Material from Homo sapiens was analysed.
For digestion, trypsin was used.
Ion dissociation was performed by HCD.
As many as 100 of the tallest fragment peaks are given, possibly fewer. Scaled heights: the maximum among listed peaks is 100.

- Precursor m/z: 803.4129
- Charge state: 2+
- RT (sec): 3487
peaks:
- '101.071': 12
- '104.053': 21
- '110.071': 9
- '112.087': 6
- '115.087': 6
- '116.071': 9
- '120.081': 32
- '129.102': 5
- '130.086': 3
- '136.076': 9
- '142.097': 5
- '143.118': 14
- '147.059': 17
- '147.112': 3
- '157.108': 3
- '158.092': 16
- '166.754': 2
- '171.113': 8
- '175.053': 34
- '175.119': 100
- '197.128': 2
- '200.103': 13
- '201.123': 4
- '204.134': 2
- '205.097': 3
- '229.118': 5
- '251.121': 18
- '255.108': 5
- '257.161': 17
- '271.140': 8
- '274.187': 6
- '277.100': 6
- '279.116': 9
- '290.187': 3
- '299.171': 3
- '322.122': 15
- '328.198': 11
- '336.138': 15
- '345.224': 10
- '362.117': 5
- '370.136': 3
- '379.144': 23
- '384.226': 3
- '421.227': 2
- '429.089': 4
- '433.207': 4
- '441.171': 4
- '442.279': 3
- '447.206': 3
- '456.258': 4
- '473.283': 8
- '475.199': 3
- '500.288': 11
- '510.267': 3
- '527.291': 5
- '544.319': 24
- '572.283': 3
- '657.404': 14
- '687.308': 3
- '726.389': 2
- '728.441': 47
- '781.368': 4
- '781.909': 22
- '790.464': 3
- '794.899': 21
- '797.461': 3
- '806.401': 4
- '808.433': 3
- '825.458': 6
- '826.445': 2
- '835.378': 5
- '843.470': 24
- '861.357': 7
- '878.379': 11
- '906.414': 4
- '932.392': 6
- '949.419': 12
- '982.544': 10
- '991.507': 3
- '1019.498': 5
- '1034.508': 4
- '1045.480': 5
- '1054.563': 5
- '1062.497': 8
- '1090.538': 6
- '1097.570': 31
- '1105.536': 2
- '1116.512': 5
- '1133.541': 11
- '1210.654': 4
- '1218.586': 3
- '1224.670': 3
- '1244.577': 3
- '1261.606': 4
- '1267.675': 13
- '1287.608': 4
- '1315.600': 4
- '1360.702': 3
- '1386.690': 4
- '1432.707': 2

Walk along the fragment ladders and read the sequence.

At charge 2+, a precursor m/z of 803.4129 gives a neutral mass of 1604.811 Da.

Take water plus a proton (19.018) as the start and read the y series from the C-terminus:
y1 175.119: +156.101 = R
y2 274.187: +99.068 = V
y3 345.224: +71.037 = A
y4 473.283: +128.059 = Q
y5 544.319: +71.036 = A
y6 657.404: +113.085 = L/I
y7 728.441: +71.037 = A
y8 843.470: +115.029 = D
Mass difference, last y ion to MH+: 762.35 = a stretch that the mass alone does not identify

b series from the N-terminal end, starting value H+ (1.007):
b? 175.053: +174.046 = maybe S + S
b? 322.122: +147.069 = F
b? 379.144: +57.022 = G
b? 878.379: +499.235 = a stretch that the mass alone does not identify
b? 949.419: +71.040 = A
b? 1062.497: +113.078 = L/I
b? 1133.541: +71.044 = A
b? 1261.606: +128.065 = Q
Gap between the last b ion and the whole peptide (MH+, less water): 326.20 = a stretch that the mass alone does not identify

b 379.144 plus y 843.470 differs from the neutral mass plus two protons by 384.21 = a stretch that the mass alone does not identify

Result: (174.046 Da)FG(384.21 Da)DALAQAVR, incomplete where a mass is shown. L = Leu or Ile.

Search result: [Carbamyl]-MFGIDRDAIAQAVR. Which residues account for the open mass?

[Carbamyl]-M accounts for the 174.046 gap (calc. 174.046).
IDR accounts for the 384.21 gap (calc. 384.212).
The peptide's calculated mass is 1604.809 Da.

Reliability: 99%
Explained peaks: 175.119 [y1] | 274.187 [y2] | 345.224 [y3] | 473.283 [y4] | 544.319 [y5] | 657.404 [y6] | 728.441 [y7] | 843.470 [y8] | 500.288 [y9++] | 175.053 [b1] | 322.122 [b2] | 379.144 [b3] | 878.379 [b7] | 949.419 [b8] | 1062.497 [b9] | 1133.541 [b10] | 1261.606 [b11] | 157.108 [y1-H2O] | 158.092 [y1-NH3] | 257.161 [y2-NH3] | 328.198 [y3-NH3] | 456.258 [y4-NH3] | 527.291 [y5-NH3] | 825.458 [y8-H2O] | 826.445 [y8-NH3] | 982.544 [y9-NH3] | 1097.570 [y10-NH3] | 1210.654 [y11-NH3] | 1267.675 [y12-NH3] | 861.357 [b7-NH3] | 932.392 [b8-NH3] | 1045.480 [b9-NH3] | 1116.512 [b10-NH3] | 1244.577 [b11-NH3] | 1315.600 [b12-NH3] | 147.059 [a1] | 1034.508 [a9] | 794.899 [parent-NH3++] | 143.118 [int. GI-CO] | 171.113 [int. GI] | 200.103 [int. AQ] | 201.123 [int. ID-CO] | 205.097 [int. FG] | 229.118 [int. ID] | 271.140 [int. AQA] | 299.171 [int. QAV] | 384.226 [int. AIAQ] | 433.207 [int. FGID] | 101.071 [imm Q] | 104.053 [imm M] | 112.087 [imm R-NH3] | 120.081 [imm F]